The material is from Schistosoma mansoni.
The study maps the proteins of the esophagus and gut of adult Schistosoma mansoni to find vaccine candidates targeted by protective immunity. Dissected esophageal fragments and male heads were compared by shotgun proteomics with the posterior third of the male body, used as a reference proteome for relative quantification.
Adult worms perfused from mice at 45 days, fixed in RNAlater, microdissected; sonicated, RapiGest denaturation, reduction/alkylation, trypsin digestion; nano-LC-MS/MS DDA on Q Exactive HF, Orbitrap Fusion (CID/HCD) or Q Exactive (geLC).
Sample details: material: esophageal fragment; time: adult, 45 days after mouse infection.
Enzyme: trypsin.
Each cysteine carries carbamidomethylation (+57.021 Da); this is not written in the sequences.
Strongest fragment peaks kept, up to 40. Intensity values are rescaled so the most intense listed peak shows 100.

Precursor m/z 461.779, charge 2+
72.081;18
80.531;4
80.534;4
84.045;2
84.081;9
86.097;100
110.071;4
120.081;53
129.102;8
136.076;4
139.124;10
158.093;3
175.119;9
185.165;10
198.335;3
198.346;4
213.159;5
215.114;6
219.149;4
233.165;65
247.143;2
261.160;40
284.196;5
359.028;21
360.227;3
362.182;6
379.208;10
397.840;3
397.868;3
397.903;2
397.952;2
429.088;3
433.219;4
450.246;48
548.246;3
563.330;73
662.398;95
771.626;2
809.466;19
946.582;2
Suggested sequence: LFVIAFGR
Estimated confidence: secure
Modifications: none
Molecular formula: C46H71N11O9
Share of listed intensity explained: 86%
Bond coverage: 6 of 7
Labelled peaks: [(175.12, "y1 +R"), (379.21, "y3 +FG"), (450.25, "y4 +A"), (563.33, "y5 +I"), (662.40, "y6 +V"), (809.47, "y7 +F"), (261.16, "b2 +LF"), (360.23, "b3 +V"), (158.09, "y1-NH3"), (215.11, "y2-NH3"), (362.18, "y3-NH3"), (433.22, "y4-NH3"), (233.17, "a2"), (185.17, "internal-VI-CO"), (213.16, "internal-VI"), (219.15, "internal-FV-CO"), (247.14, "internal-FV"), (284.20, "internal-VIA"), (72.08, "imm. V"), (86.10, "imm. L/I"), (120.08, "imm. F")]